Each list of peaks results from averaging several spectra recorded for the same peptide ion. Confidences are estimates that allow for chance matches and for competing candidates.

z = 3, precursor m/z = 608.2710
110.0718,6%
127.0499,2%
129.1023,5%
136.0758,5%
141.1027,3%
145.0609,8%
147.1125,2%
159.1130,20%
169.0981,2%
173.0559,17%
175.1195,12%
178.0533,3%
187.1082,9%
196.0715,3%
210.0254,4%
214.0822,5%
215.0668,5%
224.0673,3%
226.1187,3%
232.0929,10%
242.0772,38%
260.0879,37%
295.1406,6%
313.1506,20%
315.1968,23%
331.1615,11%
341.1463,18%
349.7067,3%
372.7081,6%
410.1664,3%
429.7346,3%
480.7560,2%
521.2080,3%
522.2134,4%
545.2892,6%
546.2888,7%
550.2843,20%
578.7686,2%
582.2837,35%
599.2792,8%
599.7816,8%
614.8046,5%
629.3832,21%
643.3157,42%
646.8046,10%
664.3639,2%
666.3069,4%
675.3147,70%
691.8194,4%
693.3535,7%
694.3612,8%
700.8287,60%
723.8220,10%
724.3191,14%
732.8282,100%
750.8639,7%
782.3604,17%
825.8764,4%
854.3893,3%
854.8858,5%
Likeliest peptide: N(+0.98)GSVDGEGM(+15.99)TNN(+0.98)GRGALR
Probability correct: 0.99
Modifications: deamidation on N1, oxidation on M9 and deamidation on N12; Calculated mass: 1821.7912 Da; Backbone bonds with an ion: 11 of 17; Order not fixed by the main ion series: G8-T10, G13-L17
Ions assigned:
110.0718,6% (unassigned)
127.0499,2% (unassigned)
129.1023,5% (unassigned)
136.0758,5% (unassigned)
141.1027,3% (unassigned)
145.0609,8% (a2+)
147.1125,2% (unassigned)
159.1130,20% (internal-SV-CO)
169.0981,2% (internal-SV-H2O)
173.0559,17% (b2+)
175.1195,12% (y1+)
178.0533,3% (unassigned)
187.1082,9% (internal-SV)
196.0715,3% (unassigned)
210.0254,4% (unassigned)
214.0822,5% (unassigned)
215.0668,5% (unassigned)
224.0673,3% (unassigned)
226.1187,3% (unassigned)
232.0929,10% (a3+)
242.0772,38% (b3-H2O+)
260.0879,37% (b3+)
295.1406,6% (unassigned)
313.1506,20% (unassigned)
315.1968,23% (y6++)
331.1615,11% (unassigned)
341.1463,18% (b4-H2O+)
349.7067,3% (unassigned)
372.7081,6% (y7++)
410.1664,3% (unassigned)
429.7346,3% (y8++)
480.7560,2% (unassigned)
521.2080,3% (unassigned)
522.2134,4% (unassigned)
545.2892,6% (unassigned)
546.2888,7% (unassigned)
550.2843,20% (y11-CH4SO++)
578.7686,2% (unassigned)
582.2837,35% (y11++)
599.2792,8% (unassigned)
599.7816,8% (unassigned)
614.8046,5% (y12-CH4SO++)
629.3832,21% (y6+)
643.3157,42% (y13-CH4SO++)
646.8046,10% (y12++)
664.3639,2% (unassigned)
666.3069,4% (y13-H2O++)
675.3147,70% (y13++)
691.8194,4% (unassigned)
693.3535,7% (unassigned)
694.3612,8% (unassigned)
700.8287,60% (y14-CH4SO++)
723.8220,10% (y14-H2O++)
724.3191,14% (y14-NH3++)
732.8282,100% (y14++)
750.8639,7% (unassigned)
782.3604,17% (y15++)
825.8764,4% (y16++)
854.3893,3% (y17++)
854.8858,5% (y17++ M+1)

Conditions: This one is from Escherichia coli. The fragments were produced by HCD.